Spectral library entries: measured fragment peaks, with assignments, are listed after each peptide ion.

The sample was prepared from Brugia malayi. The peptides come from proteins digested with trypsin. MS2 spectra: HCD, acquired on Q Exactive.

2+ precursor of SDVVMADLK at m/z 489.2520
#1 (577.299 100) "y5"
#2 (676.367 94) "y6"
#3 (203.065 83) "b2"
#4 (260.196 79) "y2"
#5 (157.060 77)
#6 (318.110 73) "int MAD"
#7 (147.112 71) "y1"
#8 (120.081 70)
#9 (129.102 69) "y1-18"
#10 (302.134 52) "b3"
#11 (130.086 51) "y1-17"
#12 (175.071 50) "a2"
#13 (775.434 45) "y7"
#14 (115.050 42)
#15 (171.148 36) "int VV-28"
#16 (104.053 33) "Imm-M"
#17 (203.120 33) "int VM-28"
#18 (155.117 32)
#19 (136.075 31)
#20 (231.115 24) "int VM"
#21 (446.259 23) "y4"
#22 (375.222 22) "y3"
#23 (199.143 20) "int VV"
#24 (131.081 20)
#25 (187.107 18) "int DV-28"
#26 (203.084 18) "int MA"
#27 (185.055 17) "b2-18"
#28 (201.122 17) "int DL-28"
#29 (110.071 17)
#30 (175.118 16)
#31 (417.178 16) "int VMAD"
#32 (175.089 15) "int MA-28"
#33 (256.128 15)
#34 (221.128 12)
#35 (242.185 11) "y2-18"
#36 (215.102 10) "int DV"
#37 (403.199 10)
#38 (183.112 10)
#39 (101.071 9)
#40 (173.128 9)
#41 (169.133 8)
#42 (274.138 8) "a3"
#43 (231.060 8)
#44 (431.194 7) "int MADL"
#45 (141.065 7)
#46 (229.117 7) "int DL"
#47 (401.201 7) "b4"
#48 (141.102 6)
#49 (355.196 6)
#50 (736.357 6)
#51 (502.268 6)
#52 (310.175 6)
#53 (155.081 6)
#54 (127.086 6)
#55 (283.143 6)
#56 (110.096 6)
#57 (300.154 6) "int ADL"
#58 (167.092 6)
#59 (357.212 6) "y3-18"
#60 (187.071 5) "int AD"
#61 (197.128 5)
#62 (103.054 5)
#63 (102.055 5)
#64 (157.133 5)
Reliability: confident, 99%

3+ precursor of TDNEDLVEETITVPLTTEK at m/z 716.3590
#1 (688.383 100) "y6"
#2 (223.106 64)
#3 (136.075 60)
#4 (888.497 57) "y8"
#5 (183.148 42)
#6 (120.080 39)
#7 (279.132 38)
#8 (201.122 31)
#9 (102.055 30) "Imm-E"
#10 (211.143 28)
#11 (129.102 26) "y1-18"
#12 (110.071 25)
#13 (147.112 24) "y1"
#14 (187.143 24)
#15 (185.091 24)
#16 (478.246 22) "y4"
#17 (251.100 21)
#18 (229.117 21)
#19 (130.085 20) "y1-17"
#20 (1095.535 20)
#21 (787.449 20) "y7"
#22 (215.138 19)
#23 (377.198 19) "y3"
#24 (197.127 18)
#25 (213.085 17)
#26 (173.128 17)
#27 (548.271 17)
#28 (294.180 17) "int PLT-18"
#29 (244.091 16)
#30 (787.339 15) "b7"
#31 (217.081 15) "b2"
#32 (288.201 15)
#33 (376.148 14)
#34 (175.118 14)
#35 (169.133 14)
#36 (324.117 14)
#37 (359.117 13) "int DNE"
#38 (298.174 12) "int TVP"
#39 (157.096 12)
#40 (344.695 12) "y6^2"
#41 (276.153 12) "y2"
#42 (312.190 12) "int PLT"
#43 (233.127 12)
#44 (364.231 12)
#45 (835.410 11)
#46 (101.071 11)
#47 (171.075 11)
#48 (141.101 11)
#49 (312.153 10)
#50 (460.164 10) "b4"
#51 (199.070 10) "b2-18"
#52 (1182.555 10)
#53 (228.133 10)
#54 (251.149 10)
#55 (216.096 10)
#56 (688.277 10) "b6"
#57 (226.081 10)
#58 (169.096 10)
#59 (591.785 10)
#60 (189.086 10) "a2"
#61 (167.081 10)
#62 (127.086 9)
#63 (203.101 9)
#64 (258.143 9) "y2-18"
Reliability: confident, 99%